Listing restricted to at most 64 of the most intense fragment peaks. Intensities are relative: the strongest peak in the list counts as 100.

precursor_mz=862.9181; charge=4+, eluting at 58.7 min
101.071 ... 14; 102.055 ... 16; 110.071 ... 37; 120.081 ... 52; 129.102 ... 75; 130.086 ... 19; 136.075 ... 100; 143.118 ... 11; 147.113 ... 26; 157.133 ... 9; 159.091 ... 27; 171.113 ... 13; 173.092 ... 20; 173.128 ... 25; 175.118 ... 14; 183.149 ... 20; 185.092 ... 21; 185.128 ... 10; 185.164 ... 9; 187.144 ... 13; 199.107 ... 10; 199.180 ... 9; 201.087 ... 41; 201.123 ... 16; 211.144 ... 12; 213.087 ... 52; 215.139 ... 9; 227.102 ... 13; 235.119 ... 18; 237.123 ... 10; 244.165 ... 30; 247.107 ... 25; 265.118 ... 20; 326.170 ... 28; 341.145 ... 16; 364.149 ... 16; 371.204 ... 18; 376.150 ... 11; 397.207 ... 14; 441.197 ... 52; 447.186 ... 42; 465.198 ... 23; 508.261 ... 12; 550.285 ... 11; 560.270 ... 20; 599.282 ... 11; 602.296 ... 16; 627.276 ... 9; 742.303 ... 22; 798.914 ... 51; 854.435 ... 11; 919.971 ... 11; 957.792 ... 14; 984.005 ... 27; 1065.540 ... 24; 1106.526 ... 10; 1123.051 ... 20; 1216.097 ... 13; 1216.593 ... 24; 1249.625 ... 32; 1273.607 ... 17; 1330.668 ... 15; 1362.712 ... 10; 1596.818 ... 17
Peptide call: AEYTLPDLDWDYGALEPHISGQINELHHSK, 0.99
Elemental formula: C155H226N40O50
Mass error: +1.8 ppm
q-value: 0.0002
Observed mass: 3447.643 Da
Order not shown by the fragments: A1-E2, P6-L8, G13-A14, L15-E16, P17-H18, S20-L26, H28-S29
Peak annotations: 101.071 imm Q, 102.055 imm E, 110.071 imm H, 129.102 y1-18, 130.086 y1-17, 136.075 imm Y, 147.113 y1, 157.133 internal AL-28, 159.091 imm W, 173.092 a2, 173.128 internal IS-28, 183.149 internal LP-28, 185.092 internal PD-28, 185.128 internal AL, 187.144 internal TL-28, 199.107 internal EP-28, 201.087 b2, 201.123 internal IS, 211.144 internal LP, 213.087 internal PD, 215.139 internal TL, 227.102 internal EP, 235.119 internal PH, 237.123 internal YT-28, 247.107 internal YT-18, 265.118 internal YT, 326.170 internal LPD, 364.149 b3, 371.204 y3, 441.197 internal PDLD, 447.186 b4-18, 465.198 b4, 508.261 y4, 560.270 b5-18, 627.276 internal PDLDW, 742.303 internal PDLDWD, 798.914 y14^2, 854.435 y15-18^2, 919.971 y16^2, 957.792 y25^3, 984.005 y18^2, 1065.540 y19^2, 1123.051 y20^2, 1216.097 y21^2, 1216.593 y21^2 isotope, 1249.625 y11, 1273.607 y22^2, 1362.712 y12, 1596.818 y14

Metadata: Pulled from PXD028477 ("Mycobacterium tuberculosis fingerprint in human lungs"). The study covers Homo sapiens and Mycobacterium tuberculosis H37Rv. Digest: trypsin. Mass spectrometer used: Q Exactive HF-X.